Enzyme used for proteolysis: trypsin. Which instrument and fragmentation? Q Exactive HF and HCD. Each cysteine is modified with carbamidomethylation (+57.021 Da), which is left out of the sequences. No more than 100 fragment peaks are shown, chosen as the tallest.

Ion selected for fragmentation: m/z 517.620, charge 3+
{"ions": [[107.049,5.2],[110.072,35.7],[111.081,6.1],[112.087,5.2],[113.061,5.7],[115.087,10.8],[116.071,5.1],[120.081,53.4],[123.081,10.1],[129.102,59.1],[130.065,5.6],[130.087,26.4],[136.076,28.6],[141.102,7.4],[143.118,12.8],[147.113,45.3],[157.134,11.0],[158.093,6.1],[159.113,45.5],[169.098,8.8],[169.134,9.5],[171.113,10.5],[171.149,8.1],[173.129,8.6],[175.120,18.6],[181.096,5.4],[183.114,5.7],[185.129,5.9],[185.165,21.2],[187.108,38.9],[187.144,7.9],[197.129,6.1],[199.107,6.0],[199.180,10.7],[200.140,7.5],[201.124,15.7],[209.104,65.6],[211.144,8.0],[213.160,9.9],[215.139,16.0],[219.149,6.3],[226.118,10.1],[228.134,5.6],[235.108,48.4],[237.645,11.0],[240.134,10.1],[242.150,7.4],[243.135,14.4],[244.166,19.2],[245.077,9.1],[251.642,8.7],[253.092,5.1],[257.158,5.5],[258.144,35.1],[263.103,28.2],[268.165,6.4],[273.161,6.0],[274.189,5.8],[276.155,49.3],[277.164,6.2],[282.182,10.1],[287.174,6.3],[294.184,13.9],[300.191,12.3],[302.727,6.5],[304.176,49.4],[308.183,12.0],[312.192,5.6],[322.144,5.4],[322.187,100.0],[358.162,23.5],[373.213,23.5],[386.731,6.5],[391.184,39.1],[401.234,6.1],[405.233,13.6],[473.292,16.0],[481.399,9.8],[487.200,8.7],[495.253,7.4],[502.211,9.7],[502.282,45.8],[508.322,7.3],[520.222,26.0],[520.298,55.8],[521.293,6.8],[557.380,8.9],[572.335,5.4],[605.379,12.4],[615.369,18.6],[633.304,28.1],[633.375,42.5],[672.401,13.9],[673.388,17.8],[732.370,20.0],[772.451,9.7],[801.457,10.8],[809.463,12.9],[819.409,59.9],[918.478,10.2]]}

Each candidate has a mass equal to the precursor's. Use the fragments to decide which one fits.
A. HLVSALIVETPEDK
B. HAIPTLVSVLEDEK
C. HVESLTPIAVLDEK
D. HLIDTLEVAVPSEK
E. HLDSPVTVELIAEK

(B)
Matched b and y ions: 2 for A, 12 for B, 3 for C, 3 for D and 4 for E.

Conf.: 0.99
Fragment matches:
H immonium: 110.072
y1-18: 129.102
y1-17: 130.087
y1: 147.113
internal-AI-28: 157.134
internal-VS-28: 159.113
internal-VS-18: 169.098
internal-PT-28: 171.113
internal-PT-18: 181.096
internal-AI: 185.129
internal-LV-28: 185.165
internal-VS: 187.108
internal-TL-28: 187.144
internal-TL-18: 197.129
internal-PT: 199.107
b2: 209.104
internal-IP: 211.144
internal-LV: 213.160
internal-TL: 215.139
internal-LE: 243.135
internal-ED: 245.077
b5-18(2+): 251.642
y2-18: 258.144
y2: 276.155
internal-AIP: 282.182
internal-LVS: 300.191
b3-18: 304.176
b6-18(2+): 308.183
internal-IPT: 312.192
b3: 322.187
internal-LED: 358.162
y3: 391.184
b4-18: 401.234
internal-LEDE: 487.200
y4-18: 502.211
b5-18: 502.282
y4: 520.222
b5: 520.298
a6: 605.379
b6-18: 615.369
y5: 633.304
b6: 633.375
y6: 732.370
b8-18: 801.457
y7: 819.409
y8: 918.478